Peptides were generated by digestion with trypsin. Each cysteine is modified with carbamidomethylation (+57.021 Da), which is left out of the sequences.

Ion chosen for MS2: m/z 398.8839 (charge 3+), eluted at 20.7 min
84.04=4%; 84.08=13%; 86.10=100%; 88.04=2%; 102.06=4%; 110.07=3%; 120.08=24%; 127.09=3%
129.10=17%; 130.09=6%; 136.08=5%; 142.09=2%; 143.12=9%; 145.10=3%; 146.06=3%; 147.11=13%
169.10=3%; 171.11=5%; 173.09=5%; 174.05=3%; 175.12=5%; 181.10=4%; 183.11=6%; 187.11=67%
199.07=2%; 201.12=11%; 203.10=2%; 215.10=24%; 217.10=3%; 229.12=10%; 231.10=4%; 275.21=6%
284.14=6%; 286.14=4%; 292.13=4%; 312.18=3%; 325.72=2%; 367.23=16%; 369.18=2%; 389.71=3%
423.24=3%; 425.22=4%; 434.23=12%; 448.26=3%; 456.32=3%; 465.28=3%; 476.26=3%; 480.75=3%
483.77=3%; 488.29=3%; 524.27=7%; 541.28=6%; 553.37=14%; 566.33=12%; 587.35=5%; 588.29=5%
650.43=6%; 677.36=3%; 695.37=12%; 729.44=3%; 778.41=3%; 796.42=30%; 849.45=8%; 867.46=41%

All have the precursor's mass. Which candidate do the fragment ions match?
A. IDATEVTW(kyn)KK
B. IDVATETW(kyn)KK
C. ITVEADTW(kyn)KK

The answer is IDVATETW(kyn)KK, option B. Tally of matched b and y ions: 8 for A, 11 for B and 5 for C.

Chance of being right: 0.90
Interpreted peaks: 84.04 imm E-18, 84.08 imm K-17, 86.10 imm L/I, 88.04 imm D, 102.06 imm E, 129.10 y1-18, 130.09 y1-17, 143.12 int VA-28, 145.10 int AT-28, 147.11 y1, 171.11 int VA, 173.09 int AT, 187.11 int DV-28, 201.12 a2, 203.10 int TE-28, 215.10 int DV, 229.12 b2, 231.10 int TE, 275.21 y2, 286.14 int DVA, 292.13 int TW(kyn), 389.71 y6-18^2, 425.22 y7-18^2, 434.23 y7^2, 448.26 y3-17, 465.28 y3, 483.77 y8^2, 541.28 y9^2, 566.33 y4, 677.36 y5-18, 695.37 y5, 778.41 y6-18, 796.42 y6, 849.45 y7-18, 867.46 y7